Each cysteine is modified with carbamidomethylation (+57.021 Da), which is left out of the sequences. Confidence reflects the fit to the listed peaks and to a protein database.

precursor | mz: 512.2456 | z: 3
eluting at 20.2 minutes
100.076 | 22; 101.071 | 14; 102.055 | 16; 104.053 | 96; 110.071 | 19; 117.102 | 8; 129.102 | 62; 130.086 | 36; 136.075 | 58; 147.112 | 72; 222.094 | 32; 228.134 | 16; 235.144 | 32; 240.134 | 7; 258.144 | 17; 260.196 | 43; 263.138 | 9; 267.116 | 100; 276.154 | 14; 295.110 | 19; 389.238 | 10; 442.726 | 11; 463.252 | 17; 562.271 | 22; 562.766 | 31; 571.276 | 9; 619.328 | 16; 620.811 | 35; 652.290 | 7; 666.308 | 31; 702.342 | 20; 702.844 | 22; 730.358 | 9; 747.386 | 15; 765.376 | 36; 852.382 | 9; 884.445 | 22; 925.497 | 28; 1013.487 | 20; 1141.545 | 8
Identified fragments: 267.116 = a2+, 104.053 = imm(M), 147.112 = y1+, 129.102 = y1-H2O+, 136.075 = imm(Y), 130.086 = y1-NH3+, 620.811 = y10++, 235.144 = int YV-CO, 562.766 = y9-NH3++, 562.271 = y9-H2O++, 702.844 = y11++ iso1, 884.445 = y7+, 1013.487 = y8+, 702.342 = y11++, 295.110 = b2+, 110.071 = imm(H), 258.144 = y2-H2O+, 102.055 = imm(E), 619.328 = y5+, 228.134 = int VQ, 747.386 = y6+, 276.154 = y2+, 101.071 = imm(Q), 442.726 = y7++, 389.238 = y3+, 263.138 = int YV, 730.358 = y6-NH3+, 571.276 = y9++, 1141.545 = y9+
Match: MYVQEHQTELEK
Confidence: confident, 99%
Formula: C66H103N17O23S; Calculated mass: 1533.7133 Da; Precursor error: +1.1 ppm; Share of listed intensity explained: 78%; Bonds covered: 10 of 11; Termini: one end was not made by the enzyme; Residues the ladder does not order: T8-E9

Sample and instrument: Derived from Actinia fragacea. The sample: extract: SDT buffer protein extract, trypsin digest. The peptides come from proteins digested with trypsin. Source instrument: Q Exactive HF.